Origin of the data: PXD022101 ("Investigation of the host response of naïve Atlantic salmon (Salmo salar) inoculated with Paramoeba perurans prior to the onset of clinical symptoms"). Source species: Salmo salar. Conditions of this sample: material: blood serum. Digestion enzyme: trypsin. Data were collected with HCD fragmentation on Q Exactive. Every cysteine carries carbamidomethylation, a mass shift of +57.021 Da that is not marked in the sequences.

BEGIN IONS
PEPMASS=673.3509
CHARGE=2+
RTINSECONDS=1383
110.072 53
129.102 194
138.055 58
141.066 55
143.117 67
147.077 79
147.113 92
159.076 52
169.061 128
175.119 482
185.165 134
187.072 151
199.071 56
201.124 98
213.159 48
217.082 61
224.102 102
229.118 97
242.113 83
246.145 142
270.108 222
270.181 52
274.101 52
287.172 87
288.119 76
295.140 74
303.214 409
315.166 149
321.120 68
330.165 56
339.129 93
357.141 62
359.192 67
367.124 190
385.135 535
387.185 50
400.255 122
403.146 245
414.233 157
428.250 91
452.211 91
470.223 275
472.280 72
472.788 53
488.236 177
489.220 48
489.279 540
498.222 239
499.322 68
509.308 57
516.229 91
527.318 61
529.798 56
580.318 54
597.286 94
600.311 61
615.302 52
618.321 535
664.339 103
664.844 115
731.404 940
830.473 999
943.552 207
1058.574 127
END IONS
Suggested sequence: EGTDIVLEGEKR
Confidence: confident
Chemical formula: C56H96N16O22; Precursor mass error: -0.9 ppm; Cleavages seen: 9 of 11; Protein's organism: Salmo salar
Annotation:
a2 159.08
b2-H2O 169.06
y1 175.12
internal IV-CO 185.17
b2 187.07
internal TD-H2O 199.07
internal DI-CO 201.12
internal IV 213.16
internal TD 217.08
internal DI 229.12
b3-H2O 270.11
internal GTD 274.10
b3 288.12
y2 303.21
internal GEK 315.17
internal TDI 330.17
b4-H2O 385.14
internal GTDI 387.19
b4 403.15
y8(2+) 472.28
a5 488.24
y4 489.28
b5-H2O 498.22
b5 516.23
y9(2+) 529.80
y10(2+) 580.32
b6-H2O 597.29
y5-H2O 600.31
b6 615.30
y5 618.32
precursor-H2O(2+) 664.34
precursor-NH3(2+) 664.84
y6 731.40
y7 830.47
y8 943.55
y9 1058.57